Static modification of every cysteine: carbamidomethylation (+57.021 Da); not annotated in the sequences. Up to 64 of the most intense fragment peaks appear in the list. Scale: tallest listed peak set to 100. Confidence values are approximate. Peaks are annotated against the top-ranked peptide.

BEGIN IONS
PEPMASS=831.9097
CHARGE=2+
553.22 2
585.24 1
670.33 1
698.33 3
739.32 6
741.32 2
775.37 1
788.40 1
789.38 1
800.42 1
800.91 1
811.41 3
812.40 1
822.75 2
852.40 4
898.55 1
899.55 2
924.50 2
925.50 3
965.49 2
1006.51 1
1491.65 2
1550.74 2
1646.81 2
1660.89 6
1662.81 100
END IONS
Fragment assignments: 553.22 = y4+; 670.33 = a5+; 698.33 = b5+; 739.32 = y6+; 775.37 = y12++; 788.40 = y7-CH4SO+; 811.41 = b6+; 852.40 = y7+; 924.50 = b7+; 965.49 = y8+; 1662.81 = p+
Sequences that fit:
- LPDWWLISVACM(ox)R - fairly high, 90%
PTMs: oxidation on M12
Taxon: Mus musculus

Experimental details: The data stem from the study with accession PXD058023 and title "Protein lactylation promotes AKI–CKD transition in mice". The material is from Mus musculus. Experimental condition: material: kidney. Protease: trypsin. The instrument in this experiment was timsTOF Pro. The software merged each recognised isotope cluster into one peak at charge 1.